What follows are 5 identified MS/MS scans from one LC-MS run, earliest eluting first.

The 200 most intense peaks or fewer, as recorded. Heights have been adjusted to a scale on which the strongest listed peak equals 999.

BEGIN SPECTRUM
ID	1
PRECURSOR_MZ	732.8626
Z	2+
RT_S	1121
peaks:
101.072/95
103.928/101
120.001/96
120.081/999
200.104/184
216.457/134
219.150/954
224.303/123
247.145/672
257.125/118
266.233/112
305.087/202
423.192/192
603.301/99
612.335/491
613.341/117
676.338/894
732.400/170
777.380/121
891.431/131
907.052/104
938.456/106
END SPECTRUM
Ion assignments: 423.192 is y3, 676.338 is y6, 777.380 is y7, 891.431 is y8, 247.145 is b2, 612.335 is y6-CH4SO, 219.150 is a2, 200.104 is AQ internal, 257.125 is QQ internal, 101.072 is Imm-Q, 120.081 is Imm-F, 613.341 is y6-CH4SO isotope
Likeliest peptide: VFAQQNTPGVM[+15.9949]EK
Posterior probability: 90%
Monoisotopic mass: 1463.7079 Da
Matched intensity: 80%
Backbone bonds with an ion: 5 of 12
Order taken from the database: V1-F2, A3-Q5, P8-V10, M11-K13

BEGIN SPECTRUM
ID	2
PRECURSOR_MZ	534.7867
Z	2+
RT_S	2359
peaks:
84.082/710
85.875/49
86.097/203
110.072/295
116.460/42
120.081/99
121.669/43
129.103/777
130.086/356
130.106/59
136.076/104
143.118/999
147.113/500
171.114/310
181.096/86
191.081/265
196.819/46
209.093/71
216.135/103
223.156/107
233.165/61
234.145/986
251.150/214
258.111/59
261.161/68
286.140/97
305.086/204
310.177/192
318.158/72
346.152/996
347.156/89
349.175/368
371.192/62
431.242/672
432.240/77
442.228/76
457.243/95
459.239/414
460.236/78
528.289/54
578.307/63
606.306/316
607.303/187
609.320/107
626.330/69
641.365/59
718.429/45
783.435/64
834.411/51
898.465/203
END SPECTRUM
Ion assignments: 147.113 is y1, 310.177 is y2, 457.243 is y3, 528.289 is y4, 641.365 is y5, 783.435 is y7, 898.465 is y8, 171.114 is b2, 286.140 is b3, 129.103 is y1-H2O, 130.086 is y1-NH3, 143.118 is a2, 258.111 is DAA internal, 371.192 is DAAL internal, 84.082 is Imm-K-NH3, 86.097 is Imm-L/I, 120.081 is Imm-F, 136.076 is Imm-Y, 130.106 is y1-H2O isotope
Likeliest peptide: AVDAALAFYK
Posterior probability: 90%
Monoisotopic mass: 1067.5651 Da
Matched intensity: 44%
Backbone bonds with an ion: 7 of 9
Order taken from the database: A1-V2

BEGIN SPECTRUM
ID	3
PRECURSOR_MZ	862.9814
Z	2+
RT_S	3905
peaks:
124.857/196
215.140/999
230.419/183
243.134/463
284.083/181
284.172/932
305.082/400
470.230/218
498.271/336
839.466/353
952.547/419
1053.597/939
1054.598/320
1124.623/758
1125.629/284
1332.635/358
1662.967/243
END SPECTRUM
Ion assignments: 284.172 is y2, 498.271 is y4, 839.466 is y7, 952.547 is y8, 1053.597 is y9, 1124.623 is y10, 243.134 is b2, 470.230 is b5-H2O, 215.140 is a2, 1054.598 is y9 isotope, 1125.629 is y10 isotope
Likeliest peptide: LETGSLATIVEIVDHK
Posterior probability: 90%
Monoisotopic mass: 1723.9356 Da
Matched intensity: 79%
Backbone bonds with an ion: 7 of 15
Order taken from the database: L1-E2, T3-L6, V10-I12, V13-D14, H15-K16

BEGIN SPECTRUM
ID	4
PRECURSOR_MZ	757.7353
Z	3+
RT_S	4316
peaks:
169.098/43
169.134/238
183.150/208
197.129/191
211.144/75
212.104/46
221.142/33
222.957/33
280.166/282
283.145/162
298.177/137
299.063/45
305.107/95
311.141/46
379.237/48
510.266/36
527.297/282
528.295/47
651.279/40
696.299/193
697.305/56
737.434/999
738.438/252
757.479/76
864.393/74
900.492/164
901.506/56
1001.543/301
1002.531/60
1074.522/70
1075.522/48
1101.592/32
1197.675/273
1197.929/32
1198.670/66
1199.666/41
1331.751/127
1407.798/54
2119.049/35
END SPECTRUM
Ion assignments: 527.297 is y5, 737.434 is y7, 900.492 is y8, 1001.543 is y9, 1197.675 is y11, 1407.798 is y13, 311.141 is b2, 696.299 is b6, 864.393 is b8, 1074.522 is b10, 510.266 is y5-NH3, 283.145 is a2, 169.098 is PA internal, 169.134 is PV-CO internal, 183.150 is PI-CO internal, 197.129 is PV internal, 211.144 is PI internal, 212.104 is NP internal, 280.166 is PVT-H2O internal, 298.177 is PVT internal, 379.237 is PAPI internal, 697.305 is b6 isotope, 738.438 is y7 isotope, 1075.522 is b10 isotope, 1198.670 is y11 isotope, 1199.666 is y11 2nd isotope
Likeliest peptide: YFGDVNPAPIPVTYPIPTGPR
Posterior probability: 90%
Monoisotopic mass: 2270.1736 Da
Matched intensity: 86%
Backbone bonds with an ion: 8 of 20
Order taken from the database: Y1-F2, G3-N6, P7-A8, P9-I10, P11-V12, P15-I16, P17-R21

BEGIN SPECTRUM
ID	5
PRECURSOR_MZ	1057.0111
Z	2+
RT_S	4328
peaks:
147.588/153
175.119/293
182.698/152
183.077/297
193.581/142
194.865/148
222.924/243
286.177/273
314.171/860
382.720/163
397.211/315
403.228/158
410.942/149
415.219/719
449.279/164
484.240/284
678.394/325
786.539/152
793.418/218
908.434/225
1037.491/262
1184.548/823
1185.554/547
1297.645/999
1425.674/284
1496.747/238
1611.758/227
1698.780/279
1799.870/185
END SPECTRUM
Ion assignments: 175.119 is y1, 403.228 is y3, 678.394 is y5, 793.418 is y6, 908.434 is y7, 1037.491 is y8, 1184.548 is y9, 1297.645 is y10, 1425.674 is y11, 1496.747 is y12, 1611.758 is y13, 1698.780 is y14, 1799.870 is y15, 314.171 is b3, 415.219 is b4, 183.077 is b2-H2O, 397.211 is b4-H2O, 484.240 is b5-H2O, 286.177 is a3, 1185.554 is y9 isotope
Likeliest peptide: [+42.0106]-SALTSDAQLFEDDFKVER
Posterior probability: 99%
Monoisotopic mass: 2112.0011 Da
Matched intensity: 84%
Backbone bonds with an ion: 13 of 17
Order taken from the database: S1-L3, F14-K15, V16-E17

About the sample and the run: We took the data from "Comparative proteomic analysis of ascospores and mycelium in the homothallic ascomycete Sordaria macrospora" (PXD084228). The specimen is from Sordaria macrospora. Mycelium (liquid SWG, 4 days) or ascospores (solid SWG, 9-12 days) ground in liquid nitrogen, lysed; 12% SDS-PAGE lanes cut into 6 slices, in-gel digestion, C18 STAGE tips; nanoLC C18 on Q Exactive HF, data-dependent top-10 HCD. Sample conditions: genotype: wild type; medium: SWG medium. enzyme=trypsin. How were the spectra acquired? On Q Exactive HF, using HCD.